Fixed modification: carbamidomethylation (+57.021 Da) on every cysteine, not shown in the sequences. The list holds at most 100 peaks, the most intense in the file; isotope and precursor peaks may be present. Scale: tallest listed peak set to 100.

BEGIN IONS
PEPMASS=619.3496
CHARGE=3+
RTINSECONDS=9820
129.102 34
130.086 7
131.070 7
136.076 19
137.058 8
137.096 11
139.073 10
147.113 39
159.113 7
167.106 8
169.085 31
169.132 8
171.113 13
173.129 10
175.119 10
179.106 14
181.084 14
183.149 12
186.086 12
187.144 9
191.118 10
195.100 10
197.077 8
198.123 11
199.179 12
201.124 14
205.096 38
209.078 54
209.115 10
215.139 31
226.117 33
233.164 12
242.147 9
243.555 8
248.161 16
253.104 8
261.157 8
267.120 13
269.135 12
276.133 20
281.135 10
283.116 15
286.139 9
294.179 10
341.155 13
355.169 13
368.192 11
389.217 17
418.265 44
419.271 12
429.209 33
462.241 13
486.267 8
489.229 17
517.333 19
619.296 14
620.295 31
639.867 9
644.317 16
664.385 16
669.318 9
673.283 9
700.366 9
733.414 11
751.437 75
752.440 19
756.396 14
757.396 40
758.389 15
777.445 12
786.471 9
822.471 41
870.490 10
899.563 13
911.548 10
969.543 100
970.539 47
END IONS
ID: FGAILGNTIFASFVGITK (confidence 99%)
Elemental formula: C89H138N20O23
Calculated monoisotopic mass: 1855.0244 Da
Share of listed intensity explained: 41%
Backbone bonds with an ion: 10 of 17
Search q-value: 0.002
Protein's organism: Mus musculus
Fragment assignments: y9+ 969.543; y7+ 751.437; y9+ iso1 970.539; y4+ 418.265; y8+ 822.471; y1+ 147.113; b2+ 205.096; y1-H2O+ 129.102; b3+ 276.133; y7+ iso1 752.440; y5+ 517.333; b4+ 389.217; y2+ 248.161; b8-H2O+ 756.396; y4-NH3++ 201.124; y4+ iso1 419.271; int(GAI) 242.147; y1-NH3+ 130.086

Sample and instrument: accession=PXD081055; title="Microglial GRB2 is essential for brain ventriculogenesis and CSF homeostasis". Organism of origin: Mus musculus. The protein sample was treated with trypsin for digestion. Fragmentation: HCD; instrument: Q Exactive Plus.